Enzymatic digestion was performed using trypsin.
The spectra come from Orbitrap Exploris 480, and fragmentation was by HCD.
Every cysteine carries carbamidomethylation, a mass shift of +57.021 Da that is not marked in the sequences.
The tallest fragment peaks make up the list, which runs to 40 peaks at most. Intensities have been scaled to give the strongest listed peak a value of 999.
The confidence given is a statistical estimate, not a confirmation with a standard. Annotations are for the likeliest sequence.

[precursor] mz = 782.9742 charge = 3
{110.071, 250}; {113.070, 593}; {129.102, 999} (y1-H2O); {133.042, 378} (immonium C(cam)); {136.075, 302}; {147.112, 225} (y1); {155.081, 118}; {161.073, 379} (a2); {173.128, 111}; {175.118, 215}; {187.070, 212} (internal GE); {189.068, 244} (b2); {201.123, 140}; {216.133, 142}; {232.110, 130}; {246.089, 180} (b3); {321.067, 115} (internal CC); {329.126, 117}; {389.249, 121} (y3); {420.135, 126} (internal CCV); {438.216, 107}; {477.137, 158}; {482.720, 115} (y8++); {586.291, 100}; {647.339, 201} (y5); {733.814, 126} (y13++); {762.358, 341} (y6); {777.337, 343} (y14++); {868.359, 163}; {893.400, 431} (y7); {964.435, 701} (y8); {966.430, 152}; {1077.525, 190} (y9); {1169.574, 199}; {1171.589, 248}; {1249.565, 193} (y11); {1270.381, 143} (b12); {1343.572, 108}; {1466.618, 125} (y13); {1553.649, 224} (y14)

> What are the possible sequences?
GMGECCVSGCGDIAMDEENKK [99%]

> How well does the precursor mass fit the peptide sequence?
Calc. m/z 782.9758, error -2.0 ppm.

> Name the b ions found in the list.
b2, b3 and b12.

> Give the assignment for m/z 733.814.
Ion y13++ is the peak at m/z 733.814: the last 13 residues (GCGDIAMDEENKK), charge 2+.